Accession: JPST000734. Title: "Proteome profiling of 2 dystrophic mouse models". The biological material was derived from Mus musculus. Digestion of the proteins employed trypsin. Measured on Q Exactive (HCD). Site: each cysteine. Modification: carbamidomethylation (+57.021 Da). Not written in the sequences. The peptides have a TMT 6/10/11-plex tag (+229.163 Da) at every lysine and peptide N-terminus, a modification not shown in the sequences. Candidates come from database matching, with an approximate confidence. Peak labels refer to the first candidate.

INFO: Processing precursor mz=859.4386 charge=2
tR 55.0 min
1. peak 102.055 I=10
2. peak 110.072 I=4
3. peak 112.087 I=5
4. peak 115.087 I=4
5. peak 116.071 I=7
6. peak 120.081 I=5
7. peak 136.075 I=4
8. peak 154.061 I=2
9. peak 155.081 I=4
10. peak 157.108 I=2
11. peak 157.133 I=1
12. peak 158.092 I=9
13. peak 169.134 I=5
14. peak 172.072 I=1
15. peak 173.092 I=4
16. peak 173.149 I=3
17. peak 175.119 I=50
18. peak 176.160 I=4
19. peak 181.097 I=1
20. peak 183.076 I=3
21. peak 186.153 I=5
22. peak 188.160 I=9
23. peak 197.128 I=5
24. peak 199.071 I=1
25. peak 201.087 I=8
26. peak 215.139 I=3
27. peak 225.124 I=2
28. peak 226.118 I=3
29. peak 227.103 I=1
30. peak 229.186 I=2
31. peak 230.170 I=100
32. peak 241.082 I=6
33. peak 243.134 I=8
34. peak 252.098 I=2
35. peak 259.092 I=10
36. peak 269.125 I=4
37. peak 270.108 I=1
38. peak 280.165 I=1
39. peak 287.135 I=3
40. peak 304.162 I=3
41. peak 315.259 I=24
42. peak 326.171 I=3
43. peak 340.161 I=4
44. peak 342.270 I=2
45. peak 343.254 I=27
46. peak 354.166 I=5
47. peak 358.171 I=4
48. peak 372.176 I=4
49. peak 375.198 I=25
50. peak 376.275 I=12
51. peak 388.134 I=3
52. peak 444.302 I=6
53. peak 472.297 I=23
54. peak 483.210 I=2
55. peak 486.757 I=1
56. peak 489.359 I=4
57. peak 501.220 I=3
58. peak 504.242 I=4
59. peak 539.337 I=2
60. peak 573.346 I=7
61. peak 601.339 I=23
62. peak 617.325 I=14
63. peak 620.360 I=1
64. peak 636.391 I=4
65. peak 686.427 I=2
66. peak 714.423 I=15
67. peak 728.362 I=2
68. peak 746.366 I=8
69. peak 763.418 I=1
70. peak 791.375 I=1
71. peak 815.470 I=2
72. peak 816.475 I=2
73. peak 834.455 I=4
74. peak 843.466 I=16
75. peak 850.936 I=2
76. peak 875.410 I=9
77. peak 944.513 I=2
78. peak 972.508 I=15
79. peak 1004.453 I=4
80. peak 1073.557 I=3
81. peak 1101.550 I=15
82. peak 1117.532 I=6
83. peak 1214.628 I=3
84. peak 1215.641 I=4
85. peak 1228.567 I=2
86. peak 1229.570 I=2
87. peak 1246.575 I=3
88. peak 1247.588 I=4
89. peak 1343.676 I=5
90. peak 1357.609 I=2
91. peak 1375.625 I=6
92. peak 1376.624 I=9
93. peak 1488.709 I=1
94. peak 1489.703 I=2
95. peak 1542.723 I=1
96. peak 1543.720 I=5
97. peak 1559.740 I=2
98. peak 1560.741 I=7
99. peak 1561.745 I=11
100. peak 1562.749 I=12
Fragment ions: 175.119: y1; 304.162: y2; 375.198: y3; 504.242: y4; 617.325: y5; 746.366: y6; 875.410: y7; 1004.453: y8; 1117.532: y9; 1246.575: y10; 1375.625: y11; 343.254: b1; 472.297: b2; 601.339: b3; 714.423: b4; 843.466: b5; 972.508: b6; 1101.550: b7; 1214.628: b8; 1343.676: b9; 157.108: y1-H2O; 158.092: y1-NH3; 287.135: y2-NH3; 358.171: y3-NH3; 728.362: y6-H2O; 1228.567: y10-H2O; 1357.609: y11-H2O; 315.259: a1; 444.302: a2; 573.346: a3; 686.427: a4; 815.470: a5; 944.513: a6; 1073.557: a7; 173.092: EA-CO internal; 183.076: EA-H2O internal; 201.087: EA internal; 215.139: EL-CO internal; 225.124: EL-H2O internal; 241.082: EE-H2O internal; 243.134: EL internal; 259.092: EE internal; 354.166: EEL-H2O internal; 372.176: EEL internal; 388.134: EEE internal; 501.220: EELE internal; 102.055: immonium E; 112.087: immonium R-NH3; 230.170: whole tag; 1215.641: b8 M+1; 1229.570: y10-H2O M+1; 1247.588: y10 M+1; 1376.624: y11 M+1
Hits:
- IEELEEEIEAER: 0.50
- IEELEEELEAER: 0.50
Neutral mass: 1716.863 Da